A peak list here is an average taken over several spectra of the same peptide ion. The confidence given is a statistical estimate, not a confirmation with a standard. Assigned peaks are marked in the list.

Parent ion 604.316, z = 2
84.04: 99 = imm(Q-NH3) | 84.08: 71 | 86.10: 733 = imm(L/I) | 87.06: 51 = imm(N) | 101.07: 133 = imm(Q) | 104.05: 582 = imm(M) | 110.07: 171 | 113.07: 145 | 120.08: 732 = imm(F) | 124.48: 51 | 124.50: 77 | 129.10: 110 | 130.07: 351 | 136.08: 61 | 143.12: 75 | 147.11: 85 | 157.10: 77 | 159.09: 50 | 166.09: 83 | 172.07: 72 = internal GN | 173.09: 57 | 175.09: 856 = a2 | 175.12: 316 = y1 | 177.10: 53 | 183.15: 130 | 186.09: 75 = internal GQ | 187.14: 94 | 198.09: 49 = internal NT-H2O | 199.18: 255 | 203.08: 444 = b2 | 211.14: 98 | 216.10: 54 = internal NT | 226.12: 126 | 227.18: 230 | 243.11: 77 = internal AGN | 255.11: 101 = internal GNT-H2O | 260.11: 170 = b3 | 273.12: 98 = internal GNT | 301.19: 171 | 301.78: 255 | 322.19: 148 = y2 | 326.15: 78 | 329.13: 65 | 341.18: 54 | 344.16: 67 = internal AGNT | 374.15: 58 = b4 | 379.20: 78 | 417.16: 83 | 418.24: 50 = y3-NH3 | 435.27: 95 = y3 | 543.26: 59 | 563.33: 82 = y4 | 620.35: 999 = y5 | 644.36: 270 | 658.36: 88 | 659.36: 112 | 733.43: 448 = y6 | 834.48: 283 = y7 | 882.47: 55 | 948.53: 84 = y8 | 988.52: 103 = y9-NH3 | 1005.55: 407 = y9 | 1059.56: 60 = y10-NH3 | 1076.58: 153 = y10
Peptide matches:
  MAGNTIGQLFR [99%]
Chemical formula: C52H86N16O15S
Calculated mass: 1206.6179 Da
Explained intensity: 67%
Backbone bonds with an ion: 10 of 10
Protein: Chorismate synthase (aroC, P12008)
Location: 1-11
Protein's organism: Escherichia coli

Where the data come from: Sample source (organism): Escherichia coli. Fragmentation by HCD.